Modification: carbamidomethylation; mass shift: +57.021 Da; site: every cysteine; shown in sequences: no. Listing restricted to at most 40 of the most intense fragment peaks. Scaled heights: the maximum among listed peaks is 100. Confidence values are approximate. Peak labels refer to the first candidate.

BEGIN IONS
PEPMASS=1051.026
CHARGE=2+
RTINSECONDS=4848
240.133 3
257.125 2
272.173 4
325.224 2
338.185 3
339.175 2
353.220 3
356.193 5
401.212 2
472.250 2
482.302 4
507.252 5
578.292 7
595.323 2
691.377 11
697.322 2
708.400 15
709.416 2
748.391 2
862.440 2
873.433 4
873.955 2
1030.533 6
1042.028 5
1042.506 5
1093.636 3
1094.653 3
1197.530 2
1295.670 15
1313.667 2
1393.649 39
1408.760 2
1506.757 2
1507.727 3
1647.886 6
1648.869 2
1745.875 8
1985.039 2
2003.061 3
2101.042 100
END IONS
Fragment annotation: y2 +PR (272.173); y3 +E (401.212); y4 +A (472.250); y6 +YI (748.391); y7 +N (862.440); y9 +PA (1030.533); y10 +S[Phospho] (1197.530); y12 +PV (1393.649); y12++ (697.322); y13 +I (1506.757); y16 +PAA (1745.875); y16++ (873.433); b2 +QQ (257.125); b3 +V (356.193); b6 +PAA (595.323); b7 +I (708.400); y12-H3PO4 (1295.670); y13-H3PO4 (1408.760); y16-H3PO4 (1647.886); b3-H2O (338.185); b5-NH3 (507.252); b6-NH3 (578.292); b7-NH3 (691.377); p-H2O++ (1042.028); p-NH3++ (1042.506); p (2101.042); int PAA (240.133); int PAAI (353.220)
Match: QQVPAAIPVS[Phospho]PANYIAEPR
Confidence in the match: almost certain, 99%
Theoretical neutral mass: 2100.0405 Da
Intensity explained: 91%
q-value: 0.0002
Neutral mass: 2100.037 Da
Order not fixed by the main ion series: P4-A6, P8-V9, P11-A12, Y14-I15, P18-R19

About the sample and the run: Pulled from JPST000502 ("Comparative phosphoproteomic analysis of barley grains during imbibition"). Conditions of this sample: organism: Hordeum vulgare; strain: Golden Promise; material: embryo; extract: phosphopeptide enrichment (HAMMOC, titania). Digestion: trypsin. Instrument | TripleTOF 5600.